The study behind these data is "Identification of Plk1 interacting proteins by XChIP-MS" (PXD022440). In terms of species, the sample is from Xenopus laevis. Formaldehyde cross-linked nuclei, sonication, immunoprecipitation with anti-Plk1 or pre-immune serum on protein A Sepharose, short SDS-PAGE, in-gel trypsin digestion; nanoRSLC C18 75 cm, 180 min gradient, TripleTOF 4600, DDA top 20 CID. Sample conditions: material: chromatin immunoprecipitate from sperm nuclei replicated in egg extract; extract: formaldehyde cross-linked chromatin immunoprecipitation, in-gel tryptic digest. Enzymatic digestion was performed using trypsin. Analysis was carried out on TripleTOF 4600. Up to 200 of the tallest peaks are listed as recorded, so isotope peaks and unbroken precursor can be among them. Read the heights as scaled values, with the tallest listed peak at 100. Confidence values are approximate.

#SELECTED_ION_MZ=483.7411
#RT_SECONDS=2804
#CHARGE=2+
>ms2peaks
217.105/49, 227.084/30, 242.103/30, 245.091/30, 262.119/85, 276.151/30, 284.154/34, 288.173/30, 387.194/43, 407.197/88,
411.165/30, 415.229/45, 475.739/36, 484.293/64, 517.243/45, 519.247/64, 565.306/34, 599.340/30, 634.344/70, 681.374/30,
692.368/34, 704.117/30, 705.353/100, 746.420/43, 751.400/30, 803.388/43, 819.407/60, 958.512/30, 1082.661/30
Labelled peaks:
  245.091 b2-NH3+
  262.119 b2+
  276.151 y2+
  407.197 y3+
  517.243 y4-H2O+
  705.353 y6+
  819.407 y7+
Ranked matches:
1) FNAVQMEK (95%)
Mods: none
Formula: C42H67N11O13S
Precursor error: +3.7 ppm
Cleavages seen: 4 of 7
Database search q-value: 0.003
Precursor neutral mass: 965.468 Da
Order not fixed by the main ion series: A3-Q5, E7-K8